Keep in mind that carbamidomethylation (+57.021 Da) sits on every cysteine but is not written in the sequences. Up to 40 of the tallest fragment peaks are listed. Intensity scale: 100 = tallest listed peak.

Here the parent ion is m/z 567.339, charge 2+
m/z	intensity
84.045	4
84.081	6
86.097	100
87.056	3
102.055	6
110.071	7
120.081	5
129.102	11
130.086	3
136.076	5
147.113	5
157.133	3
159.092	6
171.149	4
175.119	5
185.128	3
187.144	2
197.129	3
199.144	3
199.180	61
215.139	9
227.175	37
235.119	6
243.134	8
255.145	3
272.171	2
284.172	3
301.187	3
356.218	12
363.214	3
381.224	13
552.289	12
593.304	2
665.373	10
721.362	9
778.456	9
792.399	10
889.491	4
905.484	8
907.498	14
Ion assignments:
  147.113 y1 +K
  284.172 y2 +H
  381.224 y3 +P
  552.289 y5 +GN
  665.373 y6 +L
  778.456 y7 +I
  907.498 y8 +E
  227.175 b2 +LL
  356.218 b3 +E
  129.102 y1-H2O
  130.086 y1-NH3
  363.214 y3-H2O
  889.491 y8-H2O
  199.180 a2
  215.139 int LE-CO
  235.119 int PH
  243.134 int LE
  84.045 immonium E-H2O
  84.081 immonium K-NH3
  86.097 immonium L/I
  87.056 immonium N
  102.055 immonium E
  110.071 immonium H
Call: LLEILGNPHK 99%
Modifications: none | Elemental formula: C52H88N14O14 | Calculated mass: 1132.6604 Da | Explained intensity: 82% | Bond coverage: 7 of 9 | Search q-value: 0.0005 | From protein: Dihydrofolate synthase/folylpolyglutamate synthase (TEPIRE1_1613, U4QL06) | Location: 35-44 | Species: Tepidanaerobacter acetatoxydans | Residues the ladder does not order: G6-N7
Further peaks fit a co-eluting peptide: LIIAGASAYPR/2 at m/z 566.33, with y1 175.119, y2 272.171, y5 593.304, y7 721.362, y8 792.399, y9 905.484

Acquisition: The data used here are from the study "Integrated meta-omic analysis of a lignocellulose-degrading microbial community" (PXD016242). The peptides come from proteins digested with trypsin. Spectra from Q Exactive, fragmentation method HCD.